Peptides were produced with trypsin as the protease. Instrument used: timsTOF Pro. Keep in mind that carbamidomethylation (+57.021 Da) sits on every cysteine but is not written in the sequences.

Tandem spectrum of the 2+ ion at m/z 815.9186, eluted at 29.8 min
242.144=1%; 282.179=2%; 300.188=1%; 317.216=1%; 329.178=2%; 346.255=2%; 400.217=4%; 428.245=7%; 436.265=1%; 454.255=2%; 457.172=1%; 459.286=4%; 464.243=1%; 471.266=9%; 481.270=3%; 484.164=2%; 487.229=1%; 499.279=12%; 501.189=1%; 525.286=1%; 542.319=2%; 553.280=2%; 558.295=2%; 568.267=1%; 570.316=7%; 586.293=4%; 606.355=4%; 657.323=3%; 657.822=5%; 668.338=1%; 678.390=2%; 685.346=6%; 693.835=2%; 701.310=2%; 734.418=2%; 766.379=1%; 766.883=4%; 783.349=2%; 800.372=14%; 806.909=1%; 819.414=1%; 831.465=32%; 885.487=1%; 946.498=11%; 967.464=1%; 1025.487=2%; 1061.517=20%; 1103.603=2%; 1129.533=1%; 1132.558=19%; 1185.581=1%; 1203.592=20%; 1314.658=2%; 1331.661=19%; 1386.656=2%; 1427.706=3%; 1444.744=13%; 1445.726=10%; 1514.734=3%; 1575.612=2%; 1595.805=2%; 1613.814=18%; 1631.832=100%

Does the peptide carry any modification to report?
None to report.

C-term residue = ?
That is lysine (K).

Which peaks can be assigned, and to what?
459.286 [y4], 606.355 [y5 +F], 734.418 [y7 +GA], 831.465 [y8 +P], 946.498 [y9 +D], 1061.517 [y10 +D], 1132.558 [y11 +A], 1203.592 [y12 +A], 1331.661 [y13 +Q], 1444.744 [y14 +L], 766.379 [y15++ +S], 300.188 [b3 +VSL], 428.245 [b4 +Q], 499.279 [b5 +A], 570.316 [b6 +A], 685.346 [b7 +D], 800.372 [b8 +D], 1025.487 [b11 +PGA], 1185.581 [y12-H2O], 1314.658 [y13-NH3], 657.323 [y13-H2O++], 657.822 [y13-NH3++], 1427.706 [y14-NH3], 1514.734 [y15-NH3], 282.179 [b3-H2O], 481.270 [b5-H2O], 668.338 [b7-NH3], 783.349 [b8-NH3], 806.909 [precursor-H2O++], 329.178 [internal SLQ], 400.217 [internal SLQA], 487.229 [internal PGAFN], 586.293 [internal PGAFNV]

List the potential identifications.
1. VSLQAADDPGAFNVVK	99%

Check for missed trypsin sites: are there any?
Missed cleavages: none.

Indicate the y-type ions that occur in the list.
y4, y5, y7, y8, y9, y10, y11, y12, y13, y14 and y15.